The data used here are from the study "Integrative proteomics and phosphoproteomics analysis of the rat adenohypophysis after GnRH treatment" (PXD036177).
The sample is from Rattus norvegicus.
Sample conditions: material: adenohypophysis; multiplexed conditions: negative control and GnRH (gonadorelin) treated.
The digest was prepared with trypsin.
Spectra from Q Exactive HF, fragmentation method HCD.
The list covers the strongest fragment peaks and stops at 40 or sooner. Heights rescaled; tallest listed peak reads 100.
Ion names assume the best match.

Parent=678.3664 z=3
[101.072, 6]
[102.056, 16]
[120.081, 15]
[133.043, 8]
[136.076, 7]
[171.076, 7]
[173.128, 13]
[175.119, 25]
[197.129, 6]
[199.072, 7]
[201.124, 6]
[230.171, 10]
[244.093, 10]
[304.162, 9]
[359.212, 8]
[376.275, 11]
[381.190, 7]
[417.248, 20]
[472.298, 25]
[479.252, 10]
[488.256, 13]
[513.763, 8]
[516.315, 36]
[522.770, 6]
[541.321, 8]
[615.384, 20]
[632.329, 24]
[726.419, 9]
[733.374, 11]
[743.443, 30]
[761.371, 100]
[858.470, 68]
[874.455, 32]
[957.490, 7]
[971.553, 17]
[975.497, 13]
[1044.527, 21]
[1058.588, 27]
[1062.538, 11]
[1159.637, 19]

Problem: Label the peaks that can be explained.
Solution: imm Q = 101.07, imm E = 102.06, imm C(cam) = 133.04, int(SI-28) = 173.13, y1 = 175.12, int(SI) = 201.12, tag ion = 230.17, int(DQ) = 244.09, y2 = 304.16, b1 = 359.21, y3 = 417.25, b2 = 472.30, y4 = 516.32, y5 = 615.38, b3 = 632.33, y6-17 = 726.42, a4 = 733.37, y6 = 743.44, b4 = 761.37, y7 = 858.47, b5 = 874.46, b6-18 = 957.49, y8 = 971.55, b6 = 975.50, b7-18 = 1044.53, y9 = 1058.59, b7 = 1062.54, y10 = 1159.64

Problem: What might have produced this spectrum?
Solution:
1) [+229.1629]-EIC[+57.0215]ELTSIDQVVLER (99%)

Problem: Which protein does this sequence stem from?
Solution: Unconventional myosin-Ib (Myo1b, Q05096), residues 308 to 322.

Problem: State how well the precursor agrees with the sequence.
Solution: The expected m/z is 678.3644, making the error +3.0 ppm.

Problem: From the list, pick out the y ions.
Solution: y1, y2, y3, y4, y5, y6, y7, y8, y9 and y10.

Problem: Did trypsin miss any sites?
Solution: There are none.